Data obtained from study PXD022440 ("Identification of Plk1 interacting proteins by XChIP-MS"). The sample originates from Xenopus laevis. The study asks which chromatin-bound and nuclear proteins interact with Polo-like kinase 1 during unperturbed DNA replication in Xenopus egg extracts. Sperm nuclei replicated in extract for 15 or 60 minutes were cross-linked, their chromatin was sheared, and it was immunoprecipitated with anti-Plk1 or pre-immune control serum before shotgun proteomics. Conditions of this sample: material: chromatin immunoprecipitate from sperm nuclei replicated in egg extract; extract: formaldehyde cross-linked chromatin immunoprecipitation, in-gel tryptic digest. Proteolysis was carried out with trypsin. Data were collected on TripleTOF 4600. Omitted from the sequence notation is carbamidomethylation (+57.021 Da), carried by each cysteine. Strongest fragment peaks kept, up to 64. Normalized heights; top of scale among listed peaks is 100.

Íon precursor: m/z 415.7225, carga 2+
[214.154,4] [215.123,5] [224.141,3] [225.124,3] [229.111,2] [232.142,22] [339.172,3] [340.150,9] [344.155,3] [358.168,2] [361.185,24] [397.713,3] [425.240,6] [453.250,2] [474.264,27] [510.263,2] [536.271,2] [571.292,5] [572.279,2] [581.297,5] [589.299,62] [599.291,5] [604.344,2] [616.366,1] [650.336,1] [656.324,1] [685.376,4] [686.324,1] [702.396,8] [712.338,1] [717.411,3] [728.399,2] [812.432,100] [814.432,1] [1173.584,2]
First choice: QLDLEGR
Certainty: very high
Mods: none | Calculated monoisotopic mass: 829.4294 Da | Precursor error: +1.3 ppm | Bonds covered: 5 of 6 | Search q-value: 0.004 | Neutral mass: 829.430 Da | Residues whose order the peaks leave open: Q1-L2
Ion assignments: 589.299: y5 | 474.264: y4 | 361.185: y3 | 232.142: y2 | 340.150: b3-NH3 | 571.292: y5-H2O | 581.297: b5-H2O | 214.154: a2 | 339.172: b3-H2O | 344.155: y3-NH3 | 224.141: b2-H2O | 225.124: b2-NH3 | 572.279: y5-NH3 | 656.324: b6